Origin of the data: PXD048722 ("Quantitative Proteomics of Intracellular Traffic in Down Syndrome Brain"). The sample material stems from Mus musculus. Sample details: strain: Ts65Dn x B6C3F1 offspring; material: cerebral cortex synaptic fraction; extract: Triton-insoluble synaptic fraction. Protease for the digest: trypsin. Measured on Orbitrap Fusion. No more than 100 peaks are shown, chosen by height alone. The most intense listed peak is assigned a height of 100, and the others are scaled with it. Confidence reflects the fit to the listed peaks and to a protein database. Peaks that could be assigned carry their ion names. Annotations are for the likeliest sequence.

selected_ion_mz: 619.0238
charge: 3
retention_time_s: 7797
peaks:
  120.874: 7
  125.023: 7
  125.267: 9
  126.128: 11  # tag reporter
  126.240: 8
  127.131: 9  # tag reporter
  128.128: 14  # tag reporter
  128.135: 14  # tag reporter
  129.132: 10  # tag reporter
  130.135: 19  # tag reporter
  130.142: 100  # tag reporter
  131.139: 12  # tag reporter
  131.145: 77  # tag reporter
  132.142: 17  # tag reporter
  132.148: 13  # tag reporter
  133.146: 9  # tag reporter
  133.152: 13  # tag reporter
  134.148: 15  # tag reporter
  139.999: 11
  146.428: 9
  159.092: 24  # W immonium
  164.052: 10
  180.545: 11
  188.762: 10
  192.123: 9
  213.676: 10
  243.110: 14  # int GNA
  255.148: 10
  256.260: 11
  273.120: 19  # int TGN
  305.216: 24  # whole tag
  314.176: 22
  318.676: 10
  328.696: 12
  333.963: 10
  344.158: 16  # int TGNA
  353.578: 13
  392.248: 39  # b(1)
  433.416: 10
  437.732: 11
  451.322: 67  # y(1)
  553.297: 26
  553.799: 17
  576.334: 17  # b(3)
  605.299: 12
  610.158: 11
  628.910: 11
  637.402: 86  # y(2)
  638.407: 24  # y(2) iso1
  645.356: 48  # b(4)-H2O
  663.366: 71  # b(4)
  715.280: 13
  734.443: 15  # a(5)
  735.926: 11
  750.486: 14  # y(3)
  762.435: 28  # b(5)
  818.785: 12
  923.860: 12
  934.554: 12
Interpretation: (+304.21)-SPSSVTGNALWK(+304.21), probability 99%
Modifications: a TMTpro tag on the N-terminus and a TMTpro tag on K12; Chemical formula: C71[13C]14H137N17[15N]4O24; Theoretical neutral mass: 1854.0496 Da; Precursor mass error: -0.0 ppm; Share of listed intensity explained: 71%; Cleavages seen: 7 of 11; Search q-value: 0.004; Precursor neutral mass: 1854.050 Da